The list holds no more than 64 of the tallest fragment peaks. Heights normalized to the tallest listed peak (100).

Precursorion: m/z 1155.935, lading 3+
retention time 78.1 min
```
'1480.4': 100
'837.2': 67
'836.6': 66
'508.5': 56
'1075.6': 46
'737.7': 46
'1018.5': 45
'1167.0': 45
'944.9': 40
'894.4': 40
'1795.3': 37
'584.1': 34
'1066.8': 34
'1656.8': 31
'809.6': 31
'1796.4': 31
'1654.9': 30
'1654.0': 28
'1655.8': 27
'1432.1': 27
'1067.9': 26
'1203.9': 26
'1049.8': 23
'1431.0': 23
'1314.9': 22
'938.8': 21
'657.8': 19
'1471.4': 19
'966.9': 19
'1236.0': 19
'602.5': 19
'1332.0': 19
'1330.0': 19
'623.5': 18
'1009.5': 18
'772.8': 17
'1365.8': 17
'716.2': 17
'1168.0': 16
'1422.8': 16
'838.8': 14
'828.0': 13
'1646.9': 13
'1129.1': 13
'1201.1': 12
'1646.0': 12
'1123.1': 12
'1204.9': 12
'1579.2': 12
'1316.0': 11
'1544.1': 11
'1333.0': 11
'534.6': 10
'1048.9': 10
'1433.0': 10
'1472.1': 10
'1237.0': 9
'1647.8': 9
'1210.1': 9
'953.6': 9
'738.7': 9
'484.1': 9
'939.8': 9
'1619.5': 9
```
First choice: [TMTpro]-K[TMTpro]TQTVC[Trioxidation]NFTDGALVQHQEWDGK[TMTpro]
Conf.: likely, 65%
Other possibilities: n/a
Neutral mass: 3464.783 Da
Annotation: b3^2+ 484.1, y2 508.5, b4^2+ 534.6, b5^2+ 584.1, y7^2+ 602.5, y3 623.5, y9^2+ 716.2, b1 737.7, b1 13C 738.7, y10^2+ 772.8, y4 809.6, y12^2+ 836.6, b2 838.8, y13^2+ 894.4, y5 938.8, y5 13C 939.8, y14^2+ 944.9, b3 966.9, y15^2+ 1018.5, y6-NH3 or b4-H2O 1049.8, y6 1066.8, b5 1167.0, b5 13C 1168.0, y7 1203.9, y7 13C 1204.9, y20^2+ or y8-NH3 1314.9, y8 1332.0, y8 13C 1333.0, y9 1431.0, b7 1432.1, b7 13C 1433.0, y10 1544.1, b8 1579.2, b10 1795.3, b10 13C 1796.4

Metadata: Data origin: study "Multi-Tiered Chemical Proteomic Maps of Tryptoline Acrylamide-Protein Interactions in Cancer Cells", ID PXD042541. The biological material was derived from Homo sapiens. Digestion of the proteins employed trypsin. Tandem mass spectra were obtained by CID. Fragments were measured at unit resolution, so match them within 0.5 m/z.